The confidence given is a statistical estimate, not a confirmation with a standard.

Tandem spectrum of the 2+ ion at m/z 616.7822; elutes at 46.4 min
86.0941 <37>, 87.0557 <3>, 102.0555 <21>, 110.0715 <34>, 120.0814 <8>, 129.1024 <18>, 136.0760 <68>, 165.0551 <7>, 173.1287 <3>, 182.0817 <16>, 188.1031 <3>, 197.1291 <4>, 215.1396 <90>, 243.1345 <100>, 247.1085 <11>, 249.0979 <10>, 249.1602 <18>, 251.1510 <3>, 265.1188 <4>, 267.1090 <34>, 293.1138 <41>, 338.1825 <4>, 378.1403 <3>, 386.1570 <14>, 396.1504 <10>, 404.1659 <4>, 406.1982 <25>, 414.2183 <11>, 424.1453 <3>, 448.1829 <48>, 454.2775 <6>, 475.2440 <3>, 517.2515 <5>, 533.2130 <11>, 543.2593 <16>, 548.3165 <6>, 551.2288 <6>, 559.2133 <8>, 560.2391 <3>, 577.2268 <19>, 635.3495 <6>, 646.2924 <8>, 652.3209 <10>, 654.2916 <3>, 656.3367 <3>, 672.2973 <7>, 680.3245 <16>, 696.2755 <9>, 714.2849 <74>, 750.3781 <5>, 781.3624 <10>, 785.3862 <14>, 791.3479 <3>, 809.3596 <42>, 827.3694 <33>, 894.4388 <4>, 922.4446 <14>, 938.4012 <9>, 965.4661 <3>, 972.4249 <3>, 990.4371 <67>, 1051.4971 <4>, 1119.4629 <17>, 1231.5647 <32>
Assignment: LEYIHEHEY
Conf.: 99%
Not ruled out: none
Mods: none
Molecular formula: C57H77N13O18
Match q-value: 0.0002
Protein: Serine/threonine-protein kinase VRK1 (VRK1, Q99986)
Protein's organism: Homo sapiens
Observed mass: 1231.550 Da
Matched peaks: 182.0817: y1, 448.1829: y3, 577.2268: y4, 714.2849: y5, 827.3694: y6, 990.4371: y7, 560.2391: y8^2, 243.1345: b2, 406.1982: b3, 656.3367: b5, 785.3862: b6, 922.4446: b7, 1051.4971: b8, 293.1138: y2-H2O, 559.2133: y4-H2O, 696.2755: y5-H2O, 809.3596: y6-H2O, 972.4249: y7-H2O, 215.1396: a2, 249.0979: internal-HE-H2O, 251.1510: internal-IH, 267.1090: internal-HE, 378.1403: internal-EHE-H2O, 386.1570: internal-HEH-H2O, 396.1504: internal-EHE, 404.1659: internal-HEH, 517.2515: internal-IHEH, 533.2130: internal-HEHE, 543.2593: internal-EYIH, 102.0555: immonium E, 110.0715: immonium H, 136.0760: immonium Y

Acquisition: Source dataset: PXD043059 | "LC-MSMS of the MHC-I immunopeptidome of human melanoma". Sampled organism(s): Homo sapiens. Conditions of this sample: extract: MHC class I immunoprecipitated peptides. Digestion: none; peptides measured without protease treatment. Data were collected on orbitrap.